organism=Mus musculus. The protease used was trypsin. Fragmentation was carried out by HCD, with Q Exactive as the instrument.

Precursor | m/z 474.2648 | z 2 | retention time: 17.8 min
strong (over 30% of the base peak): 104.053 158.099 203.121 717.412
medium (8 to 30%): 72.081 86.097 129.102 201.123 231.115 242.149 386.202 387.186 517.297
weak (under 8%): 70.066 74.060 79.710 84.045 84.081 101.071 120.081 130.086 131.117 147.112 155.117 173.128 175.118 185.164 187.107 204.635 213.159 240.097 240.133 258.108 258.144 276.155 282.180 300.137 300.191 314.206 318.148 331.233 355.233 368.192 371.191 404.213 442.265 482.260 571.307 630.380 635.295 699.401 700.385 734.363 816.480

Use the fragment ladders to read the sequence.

Converting the precursor at m/z 474.2648 (2+) to neutral mass gives 946.515 Da.

y series | from C-terminus | start H2O + H+ (19.018):
y1 147.112: +128.094 = K
y2 276.155: +129.043 = E
y3 404.213: +128.058 = Q
y4 517.297: +113.084 = L/I
y5 630.380: +113.083 = L/I
y6 717.412: +87.032 = S
y7 816.480: +99.068 = V
Intact peptide (MH+) less the final y ion: 131.04 = M

b-ion ladder, read starting at the N-terminus, from a single proton (1.007):
b2 231.115: +230.108 = a gap that may be E + T, or M + V (this step gives no order)
b3 318.148: +87.033 = S

Answer: the peptide is MVSLLQEK, with calculated mass 946.516 Da. Caveat: nothing in these steps tells L from I.

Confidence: confident, 99%
Explained peaks: y1 (147.112), y2 (276.155), y3 (404.213), y4 (517.297), y5 (630.380), y6 (717.412), y7 (816.480), b2 (231.115), b3 (318.148), y1-H2O (129.102), y1-NH3 (130.086), y2-H2O (258.144), y3-H2O (386.202), y3-NH3 (387.186), y6-H2O (699.401), y6-NH3 (700.385), b3-H2O (300.137), a2 (203.121), internal SL-CO (173.128), internal VS (187.107), internal SL (201.123), internal QE-H2O (240.097), internal LQ (242.149), internal QE (258.108), internal VSL-H2O (282.180), internal VSL (300.191), internal SLL (314.206), internal LLQ (355.233), internal LQE (371.191), internal SLLQ (442.265), V immonium (72.081), E-H2O immonium (84.045), K-NH3 immonium (84.081), L/I immonium (86.097), Q immonium (101.071), M immonium (104.053)